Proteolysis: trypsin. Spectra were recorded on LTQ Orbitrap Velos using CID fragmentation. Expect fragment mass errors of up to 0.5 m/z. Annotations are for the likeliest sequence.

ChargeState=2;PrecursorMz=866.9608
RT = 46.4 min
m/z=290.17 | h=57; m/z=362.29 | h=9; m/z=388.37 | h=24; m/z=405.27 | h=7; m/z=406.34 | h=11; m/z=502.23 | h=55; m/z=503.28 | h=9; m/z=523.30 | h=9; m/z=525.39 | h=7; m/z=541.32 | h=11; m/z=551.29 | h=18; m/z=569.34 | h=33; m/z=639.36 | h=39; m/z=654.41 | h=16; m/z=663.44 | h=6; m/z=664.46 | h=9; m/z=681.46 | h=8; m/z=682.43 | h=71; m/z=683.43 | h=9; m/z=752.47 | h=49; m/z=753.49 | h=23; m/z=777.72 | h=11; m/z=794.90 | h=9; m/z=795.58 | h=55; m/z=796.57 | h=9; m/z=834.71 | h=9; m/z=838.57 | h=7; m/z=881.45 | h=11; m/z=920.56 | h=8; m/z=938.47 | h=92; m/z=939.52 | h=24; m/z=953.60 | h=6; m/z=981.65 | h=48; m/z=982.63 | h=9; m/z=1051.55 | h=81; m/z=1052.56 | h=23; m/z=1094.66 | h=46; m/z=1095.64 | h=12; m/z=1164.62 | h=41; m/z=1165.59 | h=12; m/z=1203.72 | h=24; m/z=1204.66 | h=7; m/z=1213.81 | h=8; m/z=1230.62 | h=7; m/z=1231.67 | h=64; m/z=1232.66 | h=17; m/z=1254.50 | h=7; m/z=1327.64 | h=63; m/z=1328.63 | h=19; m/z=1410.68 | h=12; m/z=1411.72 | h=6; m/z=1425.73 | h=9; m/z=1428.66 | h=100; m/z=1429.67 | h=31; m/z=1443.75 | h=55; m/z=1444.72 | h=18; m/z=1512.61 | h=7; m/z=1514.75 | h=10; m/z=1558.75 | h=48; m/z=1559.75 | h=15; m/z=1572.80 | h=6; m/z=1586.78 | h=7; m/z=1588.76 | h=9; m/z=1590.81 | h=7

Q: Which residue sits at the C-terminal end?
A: R, arginine.

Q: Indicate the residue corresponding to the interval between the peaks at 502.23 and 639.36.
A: The interval measures 137.13 and matches histidine (H), residue mass 137.06.

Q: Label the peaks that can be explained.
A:
y2 +DR: 290.17
y3 +D: 405.27
y4 +P: 502.23
y5 +H: 639.36
y6 +L: 752.47
y7 +E: 881.45
y8 +G: 938.47
y9 +I: 1051.55
y10 +I: 1164.62
y11 +Y: 1327.64
b1 +[iTRAQ8plex]-T: 406.34
b2 +Y: 569.34
b3 +I: 682.43
b4 +I: 795.58
b6 +GE: 981.65
b7 +L: 1094.66
b8 +H: 1231.67
b10 +PD: 1443.75
b11 +D: 1558.75
y8-H2O: 920.56
b2-H2O: 551.29
b3-H2O: 664.46
b8-H2O: 1213.81
b10-H2O: 1425.73
a2: 541.32
a3: 654.41
a6: 953.60
a8: 1203.72
y4 isotope: 503.28
b3 isotope: 683.43
y6 isotope: 753.49
b4 isotope: 796.57
y8 isotope: 939.52
b6 isotope: 982.63
y9 isotope: 1052.56
b7 isotope: 1095.64
y10 isotope: 1165.59
b8 isotope: 1232.66
y11 isotope: 1328.63
b10 isotope: 1444.72
b11 isotope: 1559.75

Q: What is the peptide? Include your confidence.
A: [iTRAQ8plex]-TYIIGELHPDDR, probability 99%

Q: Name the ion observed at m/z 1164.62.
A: The peak at m/z 1164.62 is assigned to y10, which represents the last 10 residues (IIGELHPDDR), charge 1+.

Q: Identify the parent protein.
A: Cytochrome b5 (Cyb5a, P00173, Rattus norvegicus), residues 78 to 89 (shared; other genes: 1).

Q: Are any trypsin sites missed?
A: Missed cleavages: none.

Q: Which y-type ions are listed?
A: y2, y3, y4, y5, y6, y7, y8, y9, y10 and y11.